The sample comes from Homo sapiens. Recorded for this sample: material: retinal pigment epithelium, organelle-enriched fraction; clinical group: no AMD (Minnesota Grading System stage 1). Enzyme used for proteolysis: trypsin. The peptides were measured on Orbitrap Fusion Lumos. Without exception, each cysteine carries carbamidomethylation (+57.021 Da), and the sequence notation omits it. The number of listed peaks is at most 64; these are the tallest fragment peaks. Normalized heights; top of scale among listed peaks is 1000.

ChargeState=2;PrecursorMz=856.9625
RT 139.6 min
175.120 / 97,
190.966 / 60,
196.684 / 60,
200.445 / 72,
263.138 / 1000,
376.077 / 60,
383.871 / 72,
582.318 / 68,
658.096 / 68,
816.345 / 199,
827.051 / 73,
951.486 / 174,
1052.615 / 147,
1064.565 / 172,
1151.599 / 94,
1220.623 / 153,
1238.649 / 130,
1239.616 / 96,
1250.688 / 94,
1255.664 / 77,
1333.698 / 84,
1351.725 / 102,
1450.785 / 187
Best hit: LSSIDGLHQISSIVPF (0.90)
Modifications: none | Calculated mass: 1711.9145 Da | Bonds covered: 6 of 15 | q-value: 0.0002 | Taxon: Homo sapiens | Observed mass: 1711.910 Da | Termini: one end was not made by the enzyme
What each peak is:
y2 263.138
b9 951.486
b10 1064.565
b11 1151.599
b12-H2O 1220.623
b12 1238.649
b13-H2O 1333.698
b13 1351.725
b14 1450.785